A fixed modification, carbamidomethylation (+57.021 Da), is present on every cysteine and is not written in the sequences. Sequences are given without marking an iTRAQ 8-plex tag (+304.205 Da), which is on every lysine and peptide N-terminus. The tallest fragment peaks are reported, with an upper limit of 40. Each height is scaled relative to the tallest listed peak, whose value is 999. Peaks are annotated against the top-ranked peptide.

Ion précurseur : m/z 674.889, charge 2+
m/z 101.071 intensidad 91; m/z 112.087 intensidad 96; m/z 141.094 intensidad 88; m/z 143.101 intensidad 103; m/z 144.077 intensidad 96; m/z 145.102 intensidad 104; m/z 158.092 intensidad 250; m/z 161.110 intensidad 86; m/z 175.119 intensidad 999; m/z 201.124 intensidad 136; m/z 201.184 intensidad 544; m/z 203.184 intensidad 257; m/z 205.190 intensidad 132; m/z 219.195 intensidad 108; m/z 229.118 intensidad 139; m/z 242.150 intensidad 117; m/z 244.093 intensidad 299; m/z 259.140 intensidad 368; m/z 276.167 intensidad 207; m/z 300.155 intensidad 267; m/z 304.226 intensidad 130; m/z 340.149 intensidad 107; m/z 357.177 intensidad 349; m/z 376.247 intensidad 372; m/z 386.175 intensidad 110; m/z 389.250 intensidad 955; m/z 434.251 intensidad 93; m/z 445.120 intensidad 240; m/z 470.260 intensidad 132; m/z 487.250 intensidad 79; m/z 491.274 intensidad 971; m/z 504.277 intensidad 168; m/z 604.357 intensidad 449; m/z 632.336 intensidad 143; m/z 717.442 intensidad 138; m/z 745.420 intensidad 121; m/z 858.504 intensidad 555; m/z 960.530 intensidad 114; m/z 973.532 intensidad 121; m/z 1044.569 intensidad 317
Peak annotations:
175.119 → y1
276.167 → y2
389.250 → y3
504.277 → y4
632.336 → y5
745.420 → y6
858.504 → y7
973.532 → y8
376.247 → b1
491.274 → b2
604.357 → b3
717.442 → b4
960.530 → b6
158.092 → y1-NH3
259.140 → y2-NH3
487.250 → y4-NH3
201.124 → int(DL-CO)
229.118 → int(DL)
242.150 → int(LQ)
244.093 → int(QD)
357.177 → int(LQD)
470.260 → int(DLLQ)
101.071 → imm. Q
112.087 → imm. R-NH3
Assignment: ADLLQDITR
Confidence in the match: 99%
Could also be: none
Mods: only the fixed ones | Chemical formula: C51[13C]7H101N16[15N]O19 | Matched intensity: 73% | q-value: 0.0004 | Protein match: Vimentin-type intermediate filament-associated coiled-coil protein (Vmac, Q6QZQ4)

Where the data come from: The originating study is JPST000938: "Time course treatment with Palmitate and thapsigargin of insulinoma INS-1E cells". The biological source of the sample is Rattus rattus. Experimental condition: material: INS-1E insulinoma cells; strain: INS-1E. Digestion protease: trypsin. Instrument: LTQ Orbitrap Velos (fragmentation by HCD).